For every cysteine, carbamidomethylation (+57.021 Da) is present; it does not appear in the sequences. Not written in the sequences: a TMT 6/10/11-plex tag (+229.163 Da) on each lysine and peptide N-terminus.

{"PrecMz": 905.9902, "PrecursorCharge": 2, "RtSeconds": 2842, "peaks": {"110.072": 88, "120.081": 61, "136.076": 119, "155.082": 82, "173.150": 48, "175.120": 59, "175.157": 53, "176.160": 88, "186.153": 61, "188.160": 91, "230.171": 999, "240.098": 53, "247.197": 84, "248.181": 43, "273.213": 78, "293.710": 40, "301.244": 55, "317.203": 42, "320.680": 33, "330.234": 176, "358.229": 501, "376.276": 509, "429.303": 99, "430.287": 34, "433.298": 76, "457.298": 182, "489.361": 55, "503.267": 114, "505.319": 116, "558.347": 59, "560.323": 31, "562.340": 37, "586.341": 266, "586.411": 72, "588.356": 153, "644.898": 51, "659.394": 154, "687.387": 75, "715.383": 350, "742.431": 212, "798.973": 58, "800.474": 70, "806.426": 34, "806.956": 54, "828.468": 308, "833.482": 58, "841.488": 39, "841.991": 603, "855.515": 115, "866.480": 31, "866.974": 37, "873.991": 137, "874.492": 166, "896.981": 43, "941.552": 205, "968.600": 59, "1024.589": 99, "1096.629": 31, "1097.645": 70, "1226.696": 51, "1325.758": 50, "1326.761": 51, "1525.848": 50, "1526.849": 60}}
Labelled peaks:
376.276: y1
505.319: y2
358.229: b1
457.298: b2
586.341: b3
715.383: b4
828.468: b5
941.552: b6
588.356: y3-64
659.394: y4-64
806.426: y5-64
1024.589: b7-64
330.234: a1
429.303: a2
558.347: a3
687.387: a4
800.474: a5
873.991: precursor-64^2
896.981: precursor-18^2
230.171: tag ion
874.492: precursor-64^2 M+1
Interpretation: QVEELLM(ox)AM(ox)EK, 0.99
Monoisotopic mass: 1809.9622 Da | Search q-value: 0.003 | Organism: Mus musculus | Residues the ladder does not order: M7-M9

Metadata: Taxon: Mus musculus. The sample: strain: C57BL/6 background; material: tibialis anterior muscle; health: mixed: healthy and Duchenne muscular dystrophy models; multiplexed genotypes: wild type, mdx, mdx52 (3 mice each); fraction: IEF fraction 36. For digestion, trypsin was used. Instrument: Q Exactive, HCD.